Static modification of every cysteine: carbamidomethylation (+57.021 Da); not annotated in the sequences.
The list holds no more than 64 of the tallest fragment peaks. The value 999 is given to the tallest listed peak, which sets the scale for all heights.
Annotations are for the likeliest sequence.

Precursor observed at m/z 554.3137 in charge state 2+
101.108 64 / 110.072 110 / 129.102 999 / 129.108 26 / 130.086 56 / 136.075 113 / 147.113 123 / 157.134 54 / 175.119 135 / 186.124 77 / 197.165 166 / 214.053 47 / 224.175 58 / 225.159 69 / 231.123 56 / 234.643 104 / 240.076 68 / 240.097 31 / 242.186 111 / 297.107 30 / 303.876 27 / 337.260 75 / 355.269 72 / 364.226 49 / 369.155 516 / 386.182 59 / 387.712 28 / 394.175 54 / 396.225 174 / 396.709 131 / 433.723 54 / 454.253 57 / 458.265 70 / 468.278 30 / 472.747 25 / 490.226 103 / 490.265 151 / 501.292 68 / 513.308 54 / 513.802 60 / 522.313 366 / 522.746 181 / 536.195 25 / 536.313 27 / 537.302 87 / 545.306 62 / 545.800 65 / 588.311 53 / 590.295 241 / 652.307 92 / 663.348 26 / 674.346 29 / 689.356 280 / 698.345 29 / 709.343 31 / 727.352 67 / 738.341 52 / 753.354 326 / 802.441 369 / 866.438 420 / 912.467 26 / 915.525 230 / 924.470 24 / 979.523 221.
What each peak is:
- 147.113: y1
- 652.307: y5
- 753.354: y6
- 866.438: y7
- 433.723: y7²⁺
- 979.523: y8
- 490.265: y8²⁺
- 242.186: b2
- 355.269: b3
- 129.102: y1-H2O
- 130.086: y1-NH3
- 588.311: y5-CH4SO
- 689.356: y6-CH4SO
- 802.441: y7-CH4SO
- 915.525: y8-CH4SO
- 458.265: y8-CH4SO²⁺
- 224.175: b2-H2O
- 225.159: b2-NH3
- 337.260: b3-H2O
- 472.747: b8-NH3²⁺
- 101.108: a1
- 522.313: p-CH4SO²⁺
- 545.306: p-H2O²⁺
- 545.800: p-NH3²⁺
Candidate: KLITSM[Oxidation]RDK - confident, 99%
Modified residues: oxidation on M6 | Formula: C46H86N14O15S | Precursor mass error: +1.0 ppm | Share of listed intensity explained: 57% | Bond coverage: 5 of 8 | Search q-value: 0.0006 | Protein: Talin-1 (TLN1, Q9Y490) | Residues: 1646-1654 | Species: Homo sapiens | Precursor neutral mass: 1106.613 Da

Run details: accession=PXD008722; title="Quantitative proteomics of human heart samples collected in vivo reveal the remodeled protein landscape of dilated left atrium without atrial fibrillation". Organism(s): Homo sapiens. Recorded for this sample: material: right atrium biopsy; clinical group: mitral valve regurgitation; fraction: 1. Enzyme used for proteolysis: trypsin. Spectra were acquired by HCD fragmentation; the instrument was Q Exactive.